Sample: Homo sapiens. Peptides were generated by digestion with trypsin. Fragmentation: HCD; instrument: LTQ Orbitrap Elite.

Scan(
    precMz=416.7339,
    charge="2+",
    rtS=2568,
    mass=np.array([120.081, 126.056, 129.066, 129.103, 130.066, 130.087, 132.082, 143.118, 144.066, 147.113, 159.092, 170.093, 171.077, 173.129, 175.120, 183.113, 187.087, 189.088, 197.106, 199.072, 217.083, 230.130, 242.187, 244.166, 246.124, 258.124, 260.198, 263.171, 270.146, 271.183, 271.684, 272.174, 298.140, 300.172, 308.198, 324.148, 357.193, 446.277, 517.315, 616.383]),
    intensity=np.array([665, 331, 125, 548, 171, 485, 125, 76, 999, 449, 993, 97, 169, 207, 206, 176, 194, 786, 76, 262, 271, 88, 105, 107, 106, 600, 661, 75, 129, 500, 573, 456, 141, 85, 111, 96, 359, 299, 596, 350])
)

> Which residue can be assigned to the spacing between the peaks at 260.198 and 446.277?
A difference of 186.079 is observed; it matches tryptophan (W), residue mass 186.079.

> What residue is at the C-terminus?
Lysine, i.e. K.

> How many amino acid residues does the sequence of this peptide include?
7 residues.

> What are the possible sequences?
DTVAWLK
Match confidence: confident

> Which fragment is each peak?
y1-18 129.103
y1-17 130.087
y1 147.113
immonium W 159.092
a2 189.088
b2-18 199.072
b2 217.083
int. AW-28 230.130
y2-18 242.187
int. AW 258.124
y2 260.198
b3-18 298.140
int. WL 300.172
int. VAW 357.193
y3 446.277
y4 517.315
y5 616.383

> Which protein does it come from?
Merlin (NF2, P35240), residues 70 to 76.